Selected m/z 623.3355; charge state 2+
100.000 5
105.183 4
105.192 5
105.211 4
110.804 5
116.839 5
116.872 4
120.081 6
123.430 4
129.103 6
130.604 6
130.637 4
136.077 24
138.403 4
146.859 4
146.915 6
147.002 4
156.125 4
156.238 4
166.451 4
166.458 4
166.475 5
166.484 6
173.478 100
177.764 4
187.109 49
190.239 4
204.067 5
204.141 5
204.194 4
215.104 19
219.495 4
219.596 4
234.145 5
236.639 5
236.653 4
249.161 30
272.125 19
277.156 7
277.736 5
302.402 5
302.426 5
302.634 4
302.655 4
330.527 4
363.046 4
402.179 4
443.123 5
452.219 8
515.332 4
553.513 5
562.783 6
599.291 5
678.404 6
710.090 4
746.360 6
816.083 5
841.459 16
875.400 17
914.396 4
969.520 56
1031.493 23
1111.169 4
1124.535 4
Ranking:
1) YIGAYYAVLGR [highly likely, 90%]
Monoisotopic mass: 1244.6554 Da
Bonds covered: 3 of 10
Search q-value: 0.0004
Organism: Nitratidesulfovibrio vulgaris
Residues whose order the peaks leave open: Y1-I2, G3-A4, A7-R11
Peak assignments: 515.332 y5 | 841.459 y7 +YY | 969.520 y9 +GA | 277.156 b2 +YI | 249.161 a2 | 136.077 imm Y
Probable co-eluting peptide: DVGVEFFSMSK/2 at m/z 623.29, with 215.104 b2 | 234.145 y2 | 272.125 b3 | 452.219 y4 | 599.291 y5 | 746.360 y6 | 875.400 y7 | 1031.493 y9

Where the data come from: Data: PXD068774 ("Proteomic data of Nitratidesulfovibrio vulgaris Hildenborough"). The sample was taken from Nitratidesulfovibrio vulgaris str. Hildenborough. Conditions of this sample: strain: Hildenborough DSM 644; material: whole cell pellet; treatment: no sulfamethoxazole; dose: 0 µM; medium: hydrogen, acetate, sulfate; time: day 31, late stationary phase; extract: tryptic digest of crude extract. The proteins had been digested by trypsin. Fragmentation by HCD; spectra measured on Orbitrap Fusion.